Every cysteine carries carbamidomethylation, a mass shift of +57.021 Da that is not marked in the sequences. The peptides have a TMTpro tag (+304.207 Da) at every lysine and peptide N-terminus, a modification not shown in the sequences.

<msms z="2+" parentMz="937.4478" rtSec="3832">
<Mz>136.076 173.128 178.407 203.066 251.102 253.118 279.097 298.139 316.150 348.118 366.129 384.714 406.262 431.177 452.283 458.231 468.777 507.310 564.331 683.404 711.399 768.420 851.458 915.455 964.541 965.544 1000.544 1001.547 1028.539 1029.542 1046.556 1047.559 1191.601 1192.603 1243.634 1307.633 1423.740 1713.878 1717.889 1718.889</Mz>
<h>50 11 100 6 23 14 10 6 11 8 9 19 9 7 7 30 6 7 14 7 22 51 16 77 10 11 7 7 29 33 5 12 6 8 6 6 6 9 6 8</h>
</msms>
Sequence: TTGFGM(ox)IYDSLDYA - 0.99
Chemical formula: C78[13C]7H125N15[15N]2O28S | Explained intensity: 66% | Bond coverage: 9 of 13 | From protein: Small ribosomal subunit protein eS24 (RPS24, P62847) | Location: 69-82 | Species: Homo sapiens
Identified fragments: y2 253.118; b1 406.262; b2 507.310; b3 564.331; b4 711.399; b5 768.420; b6 915.455; b7 1028.539; b8 1191.601; b6-CH4SO 851.458; b7-CH4SO 964.541; a4 683.404; a7 1000.544; internal DS 203.066; internal YD-CO 251.102; internal YD 279.097; internal DSL-H2O 298.139; internal DSL 316.150; internal YDS-H2O 348.118; internal YDS 366.129; internal DSLD 431.177; Imm-Y 136.076; b7-CH4SO iso1 965.544; a7 iso1 1001.547; b7 iso1 1029.542; b8 iso1 1192.603

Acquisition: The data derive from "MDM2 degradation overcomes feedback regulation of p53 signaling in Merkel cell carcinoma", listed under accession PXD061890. Organism of origin: Homo sapiens. enzyme=trypsin. Recorded with HCD fragmentation (instrument: Orbitrap Fusion Lumos).